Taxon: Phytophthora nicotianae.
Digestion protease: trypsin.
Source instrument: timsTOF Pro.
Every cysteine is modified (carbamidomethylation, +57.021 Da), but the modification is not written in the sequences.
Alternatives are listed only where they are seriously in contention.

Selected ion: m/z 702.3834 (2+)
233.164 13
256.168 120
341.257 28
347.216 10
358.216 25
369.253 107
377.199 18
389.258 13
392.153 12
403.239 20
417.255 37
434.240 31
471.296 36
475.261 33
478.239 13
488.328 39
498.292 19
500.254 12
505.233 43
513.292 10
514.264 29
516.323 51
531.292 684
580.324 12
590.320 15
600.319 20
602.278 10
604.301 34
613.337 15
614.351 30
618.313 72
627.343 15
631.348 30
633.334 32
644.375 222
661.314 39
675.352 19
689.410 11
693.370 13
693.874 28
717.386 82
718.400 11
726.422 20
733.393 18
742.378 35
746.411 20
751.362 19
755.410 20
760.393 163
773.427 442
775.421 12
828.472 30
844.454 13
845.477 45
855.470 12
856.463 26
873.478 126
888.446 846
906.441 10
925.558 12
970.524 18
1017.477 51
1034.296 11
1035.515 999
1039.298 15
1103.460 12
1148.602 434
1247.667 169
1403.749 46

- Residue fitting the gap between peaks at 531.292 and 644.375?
  The gap comes to 113.083. The residue that fits is leucine or isoleucine (L/I), residue mass 113.084.

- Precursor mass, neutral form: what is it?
  1402.752 Da, where the mass equals 2 times (m/z − 1.00728).

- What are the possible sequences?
  GVVLFDEIPSTAR
Match confidence: 99%

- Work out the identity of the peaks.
  b3 (256.168); a4 (341.257); b4 (369.253); y4 (434.240); internal VLFD (475.261); a5 (488.328); internal LFDE (505.233); y5-NH3 (514.264); b5 (516.323); y5 (531.292); b6-H2O (613.337); y6-NH3 (627.343); b6 (631.348); y6 (644.375); p-H2O²⁺ (693.370); p-NH3²⁺ (693.874); b7-H2O (742.378); y7-H2O (755.410); b7 (760.393); y7 (773.427); a8 (845.477); b8-H2O (855.470); b8 (873.478); y8 (888.446); b9 (970.524); y9 (1035.515); y10 (1148.602); y11 (1247.667)

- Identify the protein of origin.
  EF-hand domain-containing protein (L915_18596, W2FV70), residues 148 to 160 (other genes whose proteins hold it: 2).

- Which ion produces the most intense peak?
  The peak at m/z 1035.515 is y9: the last 9 residues (FDEIPSTAR), charge 1+.